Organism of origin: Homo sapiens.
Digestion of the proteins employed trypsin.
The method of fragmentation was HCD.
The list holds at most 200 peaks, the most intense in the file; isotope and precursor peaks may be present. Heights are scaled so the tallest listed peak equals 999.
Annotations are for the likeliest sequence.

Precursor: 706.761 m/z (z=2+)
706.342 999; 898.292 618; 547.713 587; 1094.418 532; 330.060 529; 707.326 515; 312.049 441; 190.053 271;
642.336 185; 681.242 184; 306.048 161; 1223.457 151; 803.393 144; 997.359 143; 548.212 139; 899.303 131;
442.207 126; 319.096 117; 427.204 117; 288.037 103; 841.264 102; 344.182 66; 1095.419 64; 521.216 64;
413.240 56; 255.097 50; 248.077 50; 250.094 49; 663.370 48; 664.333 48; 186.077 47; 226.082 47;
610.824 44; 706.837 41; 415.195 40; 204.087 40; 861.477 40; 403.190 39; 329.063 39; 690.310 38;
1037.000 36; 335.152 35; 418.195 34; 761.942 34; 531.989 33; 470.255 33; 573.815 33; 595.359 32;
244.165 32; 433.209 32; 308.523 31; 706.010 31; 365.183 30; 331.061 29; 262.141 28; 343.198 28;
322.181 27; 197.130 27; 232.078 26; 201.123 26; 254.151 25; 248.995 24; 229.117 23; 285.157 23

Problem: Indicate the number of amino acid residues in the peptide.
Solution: Residues: 11.

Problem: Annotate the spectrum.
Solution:
335.152	y2
521.216	y4
681.242	y5
841.264	y6
898.292	y7
997.359	y8
1094.418	y9
547.713	y9 2+
1223.457	y10
190.053	b1
319.096	b2
255.097	b2-CH4SO
197.130	internal PV
254.151	internal PVG
548.212	y9 2+ isotope
899.303	y7 isotope
1095.419	y9 isotope

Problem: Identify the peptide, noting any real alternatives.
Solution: (+42.01)-M(+15.99)EPVGC(+57.02)C(+57.02)GEC(+57.02)R
Certainty: 99%
Next best: none

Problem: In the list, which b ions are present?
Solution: b1 and b2.